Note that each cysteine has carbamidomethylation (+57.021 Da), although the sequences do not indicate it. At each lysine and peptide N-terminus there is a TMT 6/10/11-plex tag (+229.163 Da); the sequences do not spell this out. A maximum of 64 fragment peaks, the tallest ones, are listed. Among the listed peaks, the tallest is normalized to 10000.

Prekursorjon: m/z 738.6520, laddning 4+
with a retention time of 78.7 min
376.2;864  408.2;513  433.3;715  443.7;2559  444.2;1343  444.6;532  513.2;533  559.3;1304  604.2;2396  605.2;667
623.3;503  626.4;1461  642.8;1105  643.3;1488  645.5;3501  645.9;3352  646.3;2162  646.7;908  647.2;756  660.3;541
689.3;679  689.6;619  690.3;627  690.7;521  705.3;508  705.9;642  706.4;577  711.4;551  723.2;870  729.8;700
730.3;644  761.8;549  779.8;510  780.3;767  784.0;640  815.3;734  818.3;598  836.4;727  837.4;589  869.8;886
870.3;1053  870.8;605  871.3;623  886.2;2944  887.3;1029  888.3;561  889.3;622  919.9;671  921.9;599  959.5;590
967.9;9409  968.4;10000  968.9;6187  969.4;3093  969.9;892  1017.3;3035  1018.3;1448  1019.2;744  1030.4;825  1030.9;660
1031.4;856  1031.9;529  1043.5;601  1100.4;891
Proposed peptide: QDMPNAMPVSELTDKLGLQHLR
Match confidence: 90%
Modified residues: only the fixed ones
Molecular formula: C122[13C]8H217N33[15N]2O38S2
Calculated mass: 2950.5774 Da
Explained intensity: 36%
Backbone bonds with an ion: 8 of 21
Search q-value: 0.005
Protein: ADP-ribosylation factor 5 (ARF5, P84085)
Position in protein: 128-149
Organism: Homo sapiens
Precursor neutral mass: 2950.579 Da
Peak assignments:
mz,ion
443.7,b6²⁺
604.2,b3
605.2,b3 iso1
645.5,y15³⁺
723.2,y6
761.8,y11²⁺
815.3,b5
836.4,y7
870.3,y13²⁺
886.2,b6
887.3,b6 iso1
968.4,y15²⁺
1017.3,b7
1018.3,b7 iso1

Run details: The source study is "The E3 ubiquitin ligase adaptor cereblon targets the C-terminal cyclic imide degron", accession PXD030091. Species listed for the study: Homo sapiens and Bos taurus. Sample details: strain: MM.1S; material: cells. Proteolysis: trypsin. Fragment spectra were generated by CID and measured on Orbitrap Fusion Lumos. Fragment masses are of low resolution, good to about 0.5 m/z.